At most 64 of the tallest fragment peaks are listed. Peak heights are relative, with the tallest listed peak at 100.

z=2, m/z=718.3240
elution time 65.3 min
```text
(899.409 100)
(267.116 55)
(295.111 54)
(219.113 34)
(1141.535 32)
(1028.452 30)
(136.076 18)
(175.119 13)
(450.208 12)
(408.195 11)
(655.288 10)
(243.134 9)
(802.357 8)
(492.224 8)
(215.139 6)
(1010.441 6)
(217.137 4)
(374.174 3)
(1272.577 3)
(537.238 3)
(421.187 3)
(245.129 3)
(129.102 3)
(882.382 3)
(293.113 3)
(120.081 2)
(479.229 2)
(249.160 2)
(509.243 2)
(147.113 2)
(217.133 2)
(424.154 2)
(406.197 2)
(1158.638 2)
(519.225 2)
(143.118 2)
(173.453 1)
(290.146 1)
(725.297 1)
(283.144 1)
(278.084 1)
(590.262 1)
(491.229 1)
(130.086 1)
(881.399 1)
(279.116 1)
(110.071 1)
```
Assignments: [(175.119, "y(1) +R"), (290.146, "y(2) +D"), (421.187, "y(3) +M"), (492.224, "y(4) +A"), (655.288, "y(5) +Y"), (802.357, "y(6) +F"), (899.409, "y(7) +P"), (450.208, "y(7)++"), (1028.452, "y(8) +E"), (1141.535, "y(9) +I"), (1272.577, "y(10) +M"), (295.111, "b(2) +YM"), (408.195, "b(3) +I"), (537.238, "b(4) +E"), (881.399, "y(7)-H2O"), (882.382, "y(7)-NH3"), (1010.441, "y(8)-H2O"), (519.225, "b(4)-H2O"), (267.116, "a(2)"), (509.243, "a(4)"), (215.139, "int. IE-CO"), (217.133, "int. PF-CO"), (243.134, "int. IE"), (245.129, "int. PF"), (374.174, "int. MIE"), (479.229, "int. PFYA"), (725.297, "int. PFYAMD"), (120.081, "immonium F"), (136.076, "immonium Y")]
Hits:
  YMIEPFYAMDR (0.99)
Modifications: none
Calculated mass: 1434.6312 Da
Intensity explained: 87%
Cleavages seen: 10 of 10
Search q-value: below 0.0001
From protein: Xanthine dehydrogenase accessory protein (SMUL_2094, A0AA86AMZ2)
Protein's organism: Sulfurospirillum multivorans
Precursor neutral mass: 1434.633 Da

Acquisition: The study's record names Sulfurospirillum multivorans and Sulfurospirillum cavolei NBRC 109482. Proteolysis was carried out with trypsin. MS2 spectra: HCD, acquired on Orbitrap Fusion.